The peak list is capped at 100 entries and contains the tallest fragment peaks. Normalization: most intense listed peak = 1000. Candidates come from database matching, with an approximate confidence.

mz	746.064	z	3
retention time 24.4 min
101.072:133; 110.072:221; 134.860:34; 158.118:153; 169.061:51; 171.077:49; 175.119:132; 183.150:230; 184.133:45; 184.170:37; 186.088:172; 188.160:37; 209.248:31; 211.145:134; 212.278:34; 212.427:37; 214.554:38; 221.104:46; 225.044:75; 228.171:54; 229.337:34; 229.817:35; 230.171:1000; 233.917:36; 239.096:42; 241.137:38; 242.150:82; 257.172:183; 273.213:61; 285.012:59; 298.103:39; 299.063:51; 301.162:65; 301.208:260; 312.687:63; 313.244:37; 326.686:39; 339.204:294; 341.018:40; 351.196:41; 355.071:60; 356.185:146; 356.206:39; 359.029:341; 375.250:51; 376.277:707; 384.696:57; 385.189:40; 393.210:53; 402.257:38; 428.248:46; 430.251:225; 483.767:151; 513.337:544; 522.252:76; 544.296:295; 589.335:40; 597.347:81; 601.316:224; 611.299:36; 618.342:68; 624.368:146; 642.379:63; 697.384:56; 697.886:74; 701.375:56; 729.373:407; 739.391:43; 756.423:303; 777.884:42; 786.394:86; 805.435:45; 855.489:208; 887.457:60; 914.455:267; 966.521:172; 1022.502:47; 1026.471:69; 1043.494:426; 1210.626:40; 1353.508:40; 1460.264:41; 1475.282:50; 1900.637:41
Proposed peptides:
#1 [+229.1629]-AENGQGQEPLQVNEHK[+229.1629] [99%]
Mods: a TMT 6/10/11-plex tag on the N-terminus and a TMT 6/10/11-plex tag on K16
Chemical formula: C89[13C]8H156N26[15N]2O32
Calculated monoisotopic mass: 2235.1650 Da
Explained intensity: 71%
Backbone bonds with an ion: 13 of 15
Taxon: Mus musculus
Stretches of unproven order: P9-Q11
Fragment ions:
376.277  y1
513.337  y2
257.172  y2++
642.379  y3
756.423  y4
855.489  y5
428.248  y5++
597.347  y8++
301.208  b1
430.251  b2
544.296  b3
601.316  b4
729.373  b5
786.394  b6
914.455  b7
1043.494  b8
624.368  y3-H2O
312.687  y3-H2O++
739.391  y4-NH3
966.521  y6-NH3
483.767  y6-NH3++
1026.471  b8-NH3
273.213  a1
402.257  a2
701.375  a5
183.150  internal-PL-CO
186.088  internal-GQ
211.145  internal-PL
242.150  internal-LQ
339.204  internal-PLQ
101.072  imm. Q
110.072  imm. H
230.171  whole tag

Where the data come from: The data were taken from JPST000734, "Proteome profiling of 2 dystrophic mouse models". In terms of species, the sample is from Mus musculus. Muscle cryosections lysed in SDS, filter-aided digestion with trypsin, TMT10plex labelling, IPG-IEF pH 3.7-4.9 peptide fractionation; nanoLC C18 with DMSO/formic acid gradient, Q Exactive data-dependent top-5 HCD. Experimental condition: strain: C57BL/6 background; material: tibialis anterior muscle; health: mixed: healthy and Duchenne muscular dystrophy models; time: 80 weeks of age; multiplexed genotypes: wild type, mdx, mdx52 (3 mice each); fraction: IEF fraction 66. Digestion: trypsin. Instrument: Q Exactive; fragmentation: HCD.